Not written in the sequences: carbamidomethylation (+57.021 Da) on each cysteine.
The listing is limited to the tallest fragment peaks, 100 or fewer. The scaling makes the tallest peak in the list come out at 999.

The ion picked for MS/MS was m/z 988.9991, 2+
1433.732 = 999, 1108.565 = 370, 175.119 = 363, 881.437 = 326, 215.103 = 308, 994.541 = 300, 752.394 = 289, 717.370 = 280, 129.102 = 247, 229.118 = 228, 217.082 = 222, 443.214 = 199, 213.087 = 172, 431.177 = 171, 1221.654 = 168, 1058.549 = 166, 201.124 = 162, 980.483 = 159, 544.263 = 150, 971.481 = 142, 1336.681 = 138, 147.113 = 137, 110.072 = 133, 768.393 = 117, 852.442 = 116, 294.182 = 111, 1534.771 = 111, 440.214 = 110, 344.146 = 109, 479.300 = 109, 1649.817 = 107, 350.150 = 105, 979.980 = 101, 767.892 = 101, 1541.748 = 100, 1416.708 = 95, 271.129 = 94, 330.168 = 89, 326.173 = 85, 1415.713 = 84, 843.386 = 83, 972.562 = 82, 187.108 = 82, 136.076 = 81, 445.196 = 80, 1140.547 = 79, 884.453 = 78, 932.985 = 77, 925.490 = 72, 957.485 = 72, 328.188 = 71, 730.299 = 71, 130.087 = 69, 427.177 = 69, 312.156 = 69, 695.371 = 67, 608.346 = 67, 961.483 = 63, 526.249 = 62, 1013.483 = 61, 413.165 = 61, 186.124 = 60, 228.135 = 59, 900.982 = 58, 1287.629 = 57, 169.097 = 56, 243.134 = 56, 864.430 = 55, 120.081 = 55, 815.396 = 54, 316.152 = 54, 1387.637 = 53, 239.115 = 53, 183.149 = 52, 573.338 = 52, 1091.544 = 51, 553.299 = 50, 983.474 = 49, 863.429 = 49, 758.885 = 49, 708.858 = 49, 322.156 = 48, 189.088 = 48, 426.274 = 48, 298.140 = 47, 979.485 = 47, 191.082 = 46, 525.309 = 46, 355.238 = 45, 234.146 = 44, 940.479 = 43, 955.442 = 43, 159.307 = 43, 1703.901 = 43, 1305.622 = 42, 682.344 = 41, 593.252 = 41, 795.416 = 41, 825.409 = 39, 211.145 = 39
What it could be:
1. VDIDTPDINIEGSEGKFK - high
Modified residues: none; Monoisotopic mass: 1975.9739 Da; Matched intensity: 65%; From protein: Neuroblast differentiation-associated protein AHNAK (AHNAK, Q09666); Protein positions: 3712-3729; Taxon: Homo sapiens; Neutral mass: 1975.984 Da; Residues whose order the peaks leave open: V1-D2, G15-K16
Peak annotations: 120.081 imm(F), 129.102 y1-H2O, 130.087 y1-NH3, 147.113 y1, 186.124 internal GK, 187.108 a2, 189.088 internal DT-CO, 201.124 internal DI-CO, 213.087 internal PD, 215.103 b2, 217.082 internal DT, 228.135 internal IN, 229.118 internal DI, 243.134 internal IE, 294.182 y2, 312.156 internal IDT-H2O, 326.173 internal PDI, 328.188 b3, 330.168 internal IDT, 344.146 internal DID, 440.214 internal PDIN, 443.214 b4, 445.196 internal DIDT, 479.300 y4, 526.249 b5-H2O, 544.263 b5, 553.299 internal PDINI, 608.346 y5, 682.344 internal PDINIE, 695.371 y6, 708.858 y13-NH3(2+), 717.370 y13(2+), 752.394 y7, 758.885 y14-H2O(2+), 767.892 y14(2+), 768.393 y14(2+) iso1, 825.409 y15(2+), 863.429 y8-H2O, 881.437 y8, 979.980 precursor-H2O(2+), 980.483 precursor-NH3(2+), 983.474 b9, 1091.544 y10-NH3, 1108.565 y10, 1221.654 y11, 1336.681 y12, 1415.713 y13-H2O, 1416.708 y13-NH3, 1433.732 y13, 1534.771 y14, 1649.817 y15

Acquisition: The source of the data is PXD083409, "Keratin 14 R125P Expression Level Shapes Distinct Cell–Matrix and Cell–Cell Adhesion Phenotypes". The specimen is from Homo sapiens. Cells grown 72 h, crosslinked with DTBP, lysed in RIPA, cell bodies washed off, adhesion complexes scraped, acetone-precipitated, in-gel trypsin digested; nanoLC-MS/MS (UltiMate 3000, Q Exactive HF, 60 min gradient), Mascot/Scaffold spectral counting. Recorded for this sample: material: integrin adhesion complexes from keratinocytes; time: 72 h culture; extract: DTBP-crosslinked integrin adhesion complex isolation, in-gel trypsin digestion. The peptides result from digestion with trypsin. Source instrument: Q Exactive HF.